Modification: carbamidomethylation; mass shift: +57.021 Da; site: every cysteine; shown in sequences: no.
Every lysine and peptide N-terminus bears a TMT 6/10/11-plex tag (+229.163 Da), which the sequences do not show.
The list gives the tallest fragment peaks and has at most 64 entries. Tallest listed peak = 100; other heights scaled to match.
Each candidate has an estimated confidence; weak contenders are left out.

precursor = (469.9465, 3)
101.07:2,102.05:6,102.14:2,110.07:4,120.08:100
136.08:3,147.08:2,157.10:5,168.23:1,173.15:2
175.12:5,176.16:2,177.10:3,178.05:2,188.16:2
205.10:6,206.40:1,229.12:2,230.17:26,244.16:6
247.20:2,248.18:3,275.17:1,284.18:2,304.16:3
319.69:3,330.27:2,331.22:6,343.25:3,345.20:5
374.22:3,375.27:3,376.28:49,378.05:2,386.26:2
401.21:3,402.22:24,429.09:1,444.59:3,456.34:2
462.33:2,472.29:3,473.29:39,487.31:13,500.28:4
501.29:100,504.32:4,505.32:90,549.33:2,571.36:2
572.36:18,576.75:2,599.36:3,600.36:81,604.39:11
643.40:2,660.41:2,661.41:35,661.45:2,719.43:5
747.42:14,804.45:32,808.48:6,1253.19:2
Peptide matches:
1. DGVVFGVEK [0.99]
Monoisotopic mass: 1406.8175 Da
Error: +0.1 ppm
Explained intensity: 88%
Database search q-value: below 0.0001
Measured neutral mass: 1406.818 Da
Residues the ladder does not order: none
Ion assignments:
  102.05 imm. E
  120.08 imm. F
  157.10 GV internal
  177.10 FG-CO internal
  205.10 FG internal
  229.12 VE internal
  230.17 intact tag
  244.16 y2-H2O++
  304.16 VFG internal
  345.20 b1+
  374.22 a2+
  376.28 y1+
  402.22 b2+
  473.29 a3+
  487.31 y2-H2O+
  501.29 b3+
  505.32 y2+
  572.36 a4+
  600.36 b4+
  604.39 y3+
  643.40 y4-H2O+
  661.41 y4+
  719.43 a5+
  747.42 b5+
  804.45 b6+
  808.48 y5+

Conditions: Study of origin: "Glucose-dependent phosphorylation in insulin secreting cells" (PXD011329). Sample source (organism): Rattus norvegicus. The study asks how glucose stimulation changes protein phosphorylation and kinase activity over time in insulin-secreting rat beta-cells. INS-1E cells were exposed to high glucose (16.7 mM) or kept at low glucose (2.5 mM) for 5, 30 and 60 min. Samples were TMT10plex-multiplexed, so each run holds several conditions, and both phospho-enriched and non-enriched fractions were analysed. Sample conditions: strain: INS-1E; material: cell lysate; medium: Krebs-Ringer bicarbonate HEPES buffer; multiplexed conditions: high glucose 16.7 mM and low glucose 2.5 mM at 5, 30 and 60 min. Digestion of the proteins employed trypsin. Measurements were performed with LTQ Orbitrap Elite as the instrument.